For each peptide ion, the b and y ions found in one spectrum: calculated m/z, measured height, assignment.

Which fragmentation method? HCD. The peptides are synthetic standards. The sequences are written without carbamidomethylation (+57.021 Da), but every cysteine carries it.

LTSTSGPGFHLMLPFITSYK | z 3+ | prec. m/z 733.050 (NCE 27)
147.113 4 y1
199.108 1 y3^2
215.139 31 b2
397.208 3 y3
644.325 9 b7
701.346 6 b8
720.371 2 b14^2
777.413 100 y13^2
900.971 4 b17^2
948.490 3 y17^2
992.006 61 y18^2
1042.530 12 y19^2

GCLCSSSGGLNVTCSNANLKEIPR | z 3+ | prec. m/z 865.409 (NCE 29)
175.119 15 y1
218.059 100 b2
272.172 60 y2
331.143 45 b3
385.256 36 y3
491.174 8 b4
514.298 27 y4
571.320 10 y10^2
642.393 17 y5
651.335 7 y11^2
701.859 25 y12^2
751.393 18 y13^2
755.477 8 y6
808.415 26 y14^2
864.957 11 y15^2
869.520 16 y7
893.467 19 y16^2
921.978 36 y17^2
940.557 17 y8
965.494 40 y18^2
1009.010 33 y19^2
1040.964 7 b20^2
1052.526 73 y20^2
1054.600 16 y9
1132.542 50 y21^2
1141.632 21 y10
1189.084 16 y22^2
1301.663 28 y11
1402.711 71 y12
1501.779 15 y13
1615.822 9 y14

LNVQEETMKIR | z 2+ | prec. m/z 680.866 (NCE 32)
175.119 20 y1
228.134 100 b2
288.203 10 y2
327.203 19 b3
416.298 8 y3
453.739 3 y7^2
517.769 11 y8^2
547.338 8 y4
567.303 28 y9^2
624.324 18 y10^2
648.386 21 y5
777.429 31 y6
906.471 66 y7
1034.530 60 y8
1133.598 31 y9
1247.641 5 y10

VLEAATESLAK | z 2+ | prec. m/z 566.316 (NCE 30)
147.113 26 y1
213.160 67 b2
218.150 6 y2
324.682 2 y6^2
331.234 4 y3
342.202 14 b3
360.200 3 y7^2
413.239 19 b4
418.266 9 y4
516.782 4 y10^2
547.309 11 y5
648.356 28 y6
719.393 32 y7
790.430 50 y8
919.473 100 y9
1032.557 13 y10

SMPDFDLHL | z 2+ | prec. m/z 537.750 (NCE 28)
132.102 5 y1
219.080 6 b2
269.161 7 y2
382.245 5 y3
428.714 100 y7^2
497.272 2 y4
644.340 8 y5
759.367 11 y6
856.420 44 y7

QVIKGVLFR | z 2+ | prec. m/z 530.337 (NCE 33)
175.119 17 y1
228.134 27 b2
322.187 5 y2
341.218 5 b3
360.232 18 y6^2
416.774 8 y7^2
435.271 11 y3
466.308 4 y8^2
526.335 1 b5
534.340 8 y4
591.361 100 y5
625.403 1 b6
719.456 63 y6
738.487 1 b7
832.540 66 y7
885.556 1 b8
931.609 3 y8

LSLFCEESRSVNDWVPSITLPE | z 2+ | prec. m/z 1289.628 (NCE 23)
245.113 100 y2
358.197 14 y3
459.245 6 y4
572.329 2 y5
756.414 94 y7
769.351 6 b13^2
855.482 11 y8
862.391 11 b14^2
911.925 20 b15^2
960.451 4 b16^2
1003.967 2 b17^2
1041.562 1 y9
1060.510 1 b18^2
1111.033 6 b19^2
1122.525 5 b9
1167.575 4 b20^2
1209.557 1 b10
1308.625 8 b11
1422.668 6 b12
1537.695 9 b13
1723.774 10 b14
1822.843 79 b15

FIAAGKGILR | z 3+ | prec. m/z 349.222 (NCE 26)
175.119 3 y1
229.658 1 y4^2
261.160 5 b2
288.203 3 y2
293.705 4 y5^2
322.216 19 y6^2
332.197 1 b3
357.735 28 y7^2
393.253 100 y8^2
401.287 2 y3
403.234 1 b4
449.795 19 y9^2
458.309 28 y4
586.404 2 y5
643.425 13 y6
714.462 5 y7
785.499 1 y8

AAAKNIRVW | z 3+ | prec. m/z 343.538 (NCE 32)
143.081 13 b2
205.097 8 y1
304.166 4 y2
342.214 2 b4
363.224 4 b7^2
408.248 12 y6^2
443.767 6 y7^2
456.257 1 b5
460.267 13 y3
479.285 4 y8^2
573.351 26 y4
687.394 100 y5
815.489 17 y6
886.526 3 y7

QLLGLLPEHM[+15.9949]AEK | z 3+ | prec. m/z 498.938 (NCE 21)
147.113 2 y1
242.150 12 b2
276.155 1 y2
316.147 2 y5^2
347.193 1 y3
355.234 4 b3
380.668 1 y6^2
412.255 1 b4
429.195 56 y7^2
485.737 62 y8^2
494.228 1 y4
525.340 3 b5
542.279 14 y9^2
570.790 100 y10^2
627.332 59 y11^2
631.287 3 y5
638.424 2 b6
674.850 1 b12^2
683.874 4 y12^2
760.329 2 y6
857.382 20 y7
970.466 1 y8

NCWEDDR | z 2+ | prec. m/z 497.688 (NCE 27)
175.119 9 y1
275.081 37 b2
290.146 11 y2
360.651 2 y5^2
405.173 19 y3
440.666 21 y6^2
461.160 6 b3
534.215 65 y4
590.203 1 b4
705.230 1 b5
720.295 100 y5
880.325 5 y6

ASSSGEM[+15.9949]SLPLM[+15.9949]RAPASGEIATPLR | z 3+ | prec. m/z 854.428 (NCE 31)
159.076 8 b2
175.119 7 y1
246.108 1 b3
333.140 2 b4
385.256 5 y3
390.162 1 b5
486.303 3 y4
519.205 2 b6
556.309 3 y11^2
557.341 9 y5
591.828 1 y12^2
666.240 2 b7
669.878 8 y13^2
743.396 6 y14^2
799.467 2 y7
799.938 4 y15^2
848.464 100 y16^2
856.489 7 y8
866.356 2 b9
905.006 9 y17^2
943.521 10 y9
948.522 22 y18^2
1014.558 4 y10
1022.040 9 y19^2
1086.561 4 y20^2
1111.611 21 y11
1115.072 8 y21^2
1158.588 3 y22^2
1182.648 5 y12

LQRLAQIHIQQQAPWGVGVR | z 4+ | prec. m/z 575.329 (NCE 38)
175.119 27 y1
242.150 10 b2
331.209 15 y3
385.719 23 y7^2
398.251 2 b3
430.277 12 y4
443.930 7 b11^3
480.791 68 b8^2
487.299 72 y5
537.333 20 b9^2
582.372 3 b5
601.362 59 b10^2
665.391 39 b11^2
673.378 52 y6
710.431 18 b6
729.420 20 b12^2
764.939 9 b13^2
770.431 100 y7
823.515 38 b7
841.468 2 y8
960.574 20 b8
1073.658 16 b9
1201.716 2 b10